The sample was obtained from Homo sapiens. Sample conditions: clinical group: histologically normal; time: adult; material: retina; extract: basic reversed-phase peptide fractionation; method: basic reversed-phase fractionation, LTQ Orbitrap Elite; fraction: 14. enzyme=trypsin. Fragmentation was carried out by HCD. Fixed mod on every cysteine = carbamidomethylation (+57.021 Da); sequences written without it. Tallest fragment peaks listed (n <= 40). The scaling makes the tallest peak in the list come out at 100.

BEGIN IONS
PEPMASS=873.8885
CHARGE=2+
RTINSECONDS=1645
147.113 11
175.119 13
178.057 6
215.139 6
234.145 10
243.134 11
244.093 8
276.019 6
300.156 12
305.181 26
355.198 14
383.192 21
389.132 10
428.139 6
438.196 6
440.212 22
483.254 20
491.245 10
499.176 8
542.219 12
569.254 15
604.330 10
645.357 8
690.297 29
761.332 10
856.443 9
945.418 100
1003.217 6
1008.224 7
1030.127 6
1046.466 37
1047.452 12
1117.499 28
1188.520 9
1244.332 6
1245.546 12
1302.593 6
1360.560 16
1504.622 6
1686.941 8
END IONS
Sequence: IEGSN[+0.9840]GAATPSAPCGSGGR
ID confidence: 99%
Modifications: deamidation on N5
Elemental formula: C68H111N23O29S
Calculated mass: 1745.7639 Da
Precursor mass error: -0.8 ppm
Cleavages seen: 10 of 18
Taxon: Homo sapiens
Precursor neutral mass: 1745.762 Da
Order not fixed by the main ion series: I1-E2, S4-N5, P10-S11, P13-G18
Fragment assignments:
mz,ion
175.119,y1
215.139,a2
243.134,b2
244.093,internal-N[+0.9840]GA
300.156,b3
389.132,internal-EGSN[+0.9840]
542.219,b6-NH3
690.297,y7
761.332,y8
945.418,y10
1046.466,y11
1117.499,y12
1188.520,y13
1245.546,y14
1504.622,y17